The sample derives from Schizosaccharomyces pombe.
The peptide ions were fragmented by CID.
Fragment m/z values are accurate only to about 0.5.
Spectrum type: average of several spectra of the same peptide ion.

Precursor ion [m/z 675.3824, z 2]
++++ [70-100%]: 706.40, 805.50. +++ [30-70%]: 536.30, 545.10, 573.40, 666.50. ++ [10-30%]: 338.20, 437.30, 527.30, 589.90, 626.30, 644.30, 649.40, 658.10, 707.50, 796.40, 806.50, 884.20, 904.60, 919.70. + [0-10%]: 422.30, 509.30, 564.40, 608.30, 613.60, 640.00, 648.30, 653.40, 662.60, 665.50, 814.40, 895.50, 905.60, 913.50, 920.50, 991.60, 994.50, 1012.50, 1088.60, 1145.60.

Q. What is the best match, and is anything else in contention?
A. GFGPSVVGIVVYR
Confidence in the match: high, 99%

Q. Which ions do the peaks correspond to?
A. {"338.20": "y2 +YR", "437.30": "y3 +V", "536.30": "y4 +V", "649.40": "y5 +I", "706.40": "y6 +G", "805.50": "y7 +V", "904.60": "y8 +V", "991.60": "y9 +S", "1088.60": "y10 +P", "545.10": "y10²⁺", "1145.60": "y11 +G", "573.40": "y11²⁺", "644.30": "b7", "814.40": "b9 +GI", "913.50": "b10 +V", "1012.50": "b11 +V", "564.40": "y11-H2O²⁺", "527.30": "b6-H2O", "626.30": "b7-H2O", "796.40": "b9-H2O", "895.50": "b10-H2O", "994.50": "b11-H2O", "666.50": "prec-H2O²⁺", "707.50": "y6+i", "806.50": "y7+i", "905.60": "y8+i"}

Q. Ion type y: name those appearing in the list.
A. y2, y3, y4, y5, y6, y7, y8, y9, y10 and y11.